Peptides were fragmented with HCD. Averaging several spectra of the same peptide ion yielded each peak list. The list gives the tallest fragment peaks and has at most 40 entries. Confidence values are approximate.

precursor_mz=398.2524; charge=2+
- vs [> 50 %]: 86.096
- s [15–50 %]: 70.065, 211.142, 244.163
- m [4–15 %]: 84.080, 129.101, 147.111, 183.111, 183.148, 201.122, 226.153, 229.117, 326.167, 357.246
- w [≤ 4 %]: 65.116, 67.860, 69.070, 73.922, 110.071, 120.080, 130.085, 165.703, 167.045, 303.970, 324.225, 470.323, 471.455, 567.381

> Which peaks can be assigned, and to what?
* 70.065 = imm P
* 84.080 = imm K-NH3
* 86.096 = imm L/I
* 129.101 = y1-H2O
* 130.085 = y1-NH3
* 147.111 = y1
* 183.148 = a2
* 201.122 = internal-DL-CO
* 211.142 = b2
* 226.153 = y2-H2O
* 229.117 = internal-DL
* 244.163 = y2
* 324.225 = internal-LLP
* 326.167 = b3
* 357.246 = y3

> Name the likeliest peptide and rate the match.
IPDLLPK (very strong)